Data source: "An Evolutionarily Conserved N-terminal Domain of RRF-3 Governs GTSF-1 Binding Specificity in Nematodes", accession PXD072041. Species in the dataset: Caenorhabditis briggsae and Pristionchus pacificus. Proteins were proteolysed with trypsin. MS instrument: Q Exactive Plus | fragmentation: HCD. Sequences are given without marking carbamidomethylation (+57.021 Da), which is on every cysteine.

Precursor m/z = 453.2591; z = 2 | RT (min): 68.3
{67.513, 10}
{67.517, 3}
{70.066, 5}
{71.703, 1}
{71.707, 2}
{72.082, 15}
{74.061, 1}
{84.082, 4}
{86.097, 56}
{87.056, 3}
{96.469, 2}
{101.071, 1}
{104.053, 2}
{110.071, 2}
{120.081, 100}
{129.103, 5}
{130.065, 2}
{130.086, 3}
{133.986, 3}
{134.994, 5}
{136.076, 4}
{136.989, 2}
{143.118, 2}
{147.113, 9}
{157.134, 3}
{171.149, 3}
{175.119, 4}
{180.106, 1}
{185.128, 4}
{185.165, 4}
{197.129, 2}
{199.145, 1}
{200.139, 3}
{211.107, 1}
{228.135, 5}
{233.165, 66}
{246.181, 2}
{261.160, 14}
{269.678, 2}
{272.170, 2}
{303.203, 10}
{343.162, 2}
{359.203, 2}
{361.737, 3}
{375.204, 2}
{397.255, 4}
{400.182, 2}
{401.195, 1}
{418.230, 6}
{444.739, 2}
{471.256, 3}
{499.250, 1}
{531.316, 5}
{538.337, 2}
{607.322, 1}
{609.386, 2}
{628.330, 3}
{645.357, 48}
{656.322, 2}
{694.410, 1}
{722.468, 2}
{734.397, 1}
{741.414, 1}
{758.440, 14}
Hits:
- FLNIDGVK | very strong
PTMs: none | Matched intensity: 79% | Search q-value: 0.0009 | Measured neutral mass: 904.504 Da | Order not fixed by the main ion series: none
Labelled peaks: y1 +K (147.11), y2 +V (246.18), y3 +G (303.20), y4 +D (418.23), y5 +I (531.32), y6 +N (645.36), y7 +L (758.44), b2 +FL (261.16), b3 +N (375.20), y1-H2O (129.10), y1-NH3 (130.09), y6-NH3 (628.33), y7-NH3 (741.41), b4-NH3 (471.26), a2 (233.17), LN-CO internal (200.14), LN internal (228.14), NID internal (343.16), NIDG internal (400.18), V immonium (72.08), K-NH3 immonium (84.08), L/I immonium (86.10), N immonium (87.06), F immonium (120.08)